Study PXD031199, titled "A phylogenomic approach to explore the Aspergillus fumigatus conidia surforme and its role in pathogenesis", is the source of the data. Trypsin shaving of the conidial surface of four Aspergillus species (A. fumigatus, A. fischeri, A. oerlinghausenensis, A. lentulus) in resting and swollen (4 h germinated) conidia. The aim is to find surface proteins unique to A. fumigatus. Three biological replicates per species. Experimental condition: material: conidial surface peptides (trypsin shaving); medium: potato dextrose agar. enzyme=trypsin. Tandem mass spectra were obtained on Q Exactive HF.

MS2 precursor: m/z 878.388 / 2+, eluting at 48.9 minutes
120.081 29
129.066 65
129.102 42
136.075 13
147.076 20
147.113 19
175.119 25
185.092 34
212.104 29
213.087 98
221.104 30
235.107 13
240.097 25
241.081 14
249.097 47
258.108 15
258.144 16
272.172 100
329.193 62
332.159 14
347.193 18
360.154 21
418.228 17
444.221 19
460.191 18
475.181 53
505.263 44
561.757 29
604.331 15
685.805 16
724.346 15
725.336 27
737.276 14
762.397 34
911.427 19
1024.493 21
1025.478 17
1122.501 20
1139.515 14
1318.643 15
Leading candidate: EQPDFDFDGTVSAAEK, 99%
Mods: none
Formula: C76H110N18O30
Theoretical neutral mass: 1754.7635 Da
Intensity explained: 40%
Bonds covered: 9 of 15
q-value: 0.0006
Neutral mass: 1754.761 Da
Annotation:
- 120.081: imm(F)
- 129.102: y1-H2O
- 147.113: y1
- 240.097: b2-H2O
- 241.081: b2-NH3
- 258.108: b2
- 258.144: y2-H2O
- 347.193: y3
- 360.154: PDF internal
- 418.228: y4
- 475.181: PDFD internal
- 505.263: y5
- 561.757: y11-NH3^2
- 604.331: y6
- 737.276: PDFDFD internal
- 762.397: y8
- 1024.493: y10
- 1122.501: y11-NH3
- 1139.515: y11